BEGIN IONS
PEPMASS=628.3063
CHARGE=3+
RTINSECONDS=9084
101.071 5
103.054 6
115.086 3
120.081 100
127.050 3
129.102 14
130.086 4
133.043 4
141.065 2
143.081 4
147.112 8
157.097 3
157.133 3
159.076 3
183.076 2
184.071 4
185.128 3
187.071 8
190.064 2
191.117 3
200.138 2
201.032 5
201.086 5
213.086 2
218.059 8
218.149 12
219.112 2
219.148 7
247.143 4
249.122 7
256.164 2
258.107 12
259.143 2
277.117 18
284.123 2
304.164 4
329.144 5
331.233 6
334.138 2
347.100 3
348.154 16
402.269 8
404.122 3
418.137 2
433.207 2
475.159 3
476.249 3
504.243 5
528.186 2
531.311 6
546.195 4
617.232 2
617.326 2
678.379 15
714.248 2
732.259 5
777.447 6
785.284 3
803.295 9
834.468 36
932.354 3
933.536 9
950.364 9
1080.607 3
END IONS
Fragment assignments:
115.086	internal AA-CO
120.081	imm(F)
129.102	y1-H2O
130.086	y1-NH3
133.043	imm(C(cam))
143.081	internal AA
147.112	y1
157.097	internal VG
157.133	internal AL-CO
159.076	internal GE-CO
183.076	internal EA-H2O
185.128	internal AL
187.071	internal GE
190.064	a2
191.117	internal AF-CO
200.138	y2-H2O
201.086	internal EA
218.059	b2
218.149	y2
219.112	internal AF
219.148	internal FV-CO
247.143	internal FV
249.122	internal FE-CO
256.164	internal VGV
258.107	internal GEA
277.117	internal FE
304.164	internal FVG
329.144	internal GEAA
331.233	y3
334.138	internal DAF
347.100	internal C[Carbamidomethyl]GE
348.154	internal FEA
402.269	y4
404.122	b4
418.137	internal C[Carbamidomethyl]GEA
433.207	internal DAFV
475.159	b5
528.186	b6-H2O
531.311	y5
546.195	b6
617.232	b7
678.379	y6
714.248	b8-H2O
732.259	b8
777.447	y7
785.284	b9-H2O
803.295	b9
834.468	y8
932.354	b10-H2O
933.536	y9
950.364	b10
1080.607	y10
Peptide call: GC[Carbamidomethyl]GEAAADAFVGVFEALAK
Conf.: secure
PTMs: carbamidomethylation on C2
Bond coverage: 16 of 18
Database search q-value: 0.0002
Observed mass: 1881.897 Da
Residues the ladder does not order: G1-C2, G3-E4

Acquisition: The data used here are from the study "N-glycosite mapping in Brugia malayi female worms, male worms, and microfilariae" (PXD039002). The sample is from Brugia malayi. Experimental condition: material: microfilariae; time: microfilariae; treatment: PNGase F deglycosylation in 18O water; extract: total tryptic peptides (no enrichment). enzyme=trypsin. How were the spectra acquired? On Q Exactive, using HCD.